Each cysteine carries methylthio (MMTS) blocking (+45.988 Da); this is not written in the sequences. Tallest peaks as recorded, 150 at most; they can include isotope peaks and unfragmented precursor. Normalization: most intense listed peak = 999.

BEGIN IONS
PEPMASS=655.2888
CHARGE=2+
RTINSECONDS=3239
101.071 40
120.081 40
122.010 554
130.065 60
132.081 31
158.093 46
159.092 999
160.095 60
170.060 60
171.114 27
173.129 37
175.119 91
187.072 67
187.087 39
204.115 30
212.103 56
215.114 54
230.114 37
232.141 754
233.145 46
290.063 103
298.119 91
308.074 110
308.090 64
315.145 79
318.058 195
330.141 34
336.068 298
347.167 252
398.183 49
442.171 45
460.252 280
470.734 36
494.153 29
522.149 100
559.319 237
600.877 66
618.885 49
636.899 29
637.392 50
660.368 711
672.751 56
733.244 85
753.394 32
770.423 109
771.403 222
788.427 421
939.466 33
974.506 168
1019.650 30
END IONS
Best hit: [Formyl]-GTCWQTVIDGR
Confidence: 0.90
Mods: formylation on the N-terminus
Chemical formula: C54H84N16O18S2
Intensity explained: 78%
Cleavages seen: 9 of 10
Source protein: Fibrillin-1 (Fbn1, Q61554)
Organism: Mus musculus
Measured neutral mass: 1308.563 Da
Marked peaks: 101.07 Imm-Q; 158.09 y_1-NH3+; 159.09 Imm-W; 160.10 Imm-W isotope; 175.12 y_1+; 187.07 b_2+; 212.10 int(QT-H2O); 215.11 y_2-NH3+; 230.11 int(QT); 232.14 y_2+; 233.15 y_2+ isotope; 308.07 a_3+; 315.15 int(WQ); 318.06 b_3-H2O+; 330.14 y_3-NH3+; 336.07 b_3+; 347.17 y_3+; 460.25 y_4+; 494.15 a_4+; 522.15 b_4+; 559.32 y_5+; 660.37 y_6+; 733.24 b_6-H2O+; 770.42 y_7-H2O+; 771.40 y_7-NH3+; 788.43 y_7+; 974.51 y_8+

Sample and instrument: Origin (species): Mus musculus. Atlas of the normal mouse pancreas matrisome, built to inform a synthetic 3D matrix for pancreatic ductal adenocarcinoma organoids. Extracellular matrix proteins from normal pancreata of 10 C57BL/6 mice were profiled by label-free LC-MS/MS. Proteins were subjected to digestion with trypsin. Instrument | Q Exactive HF-X.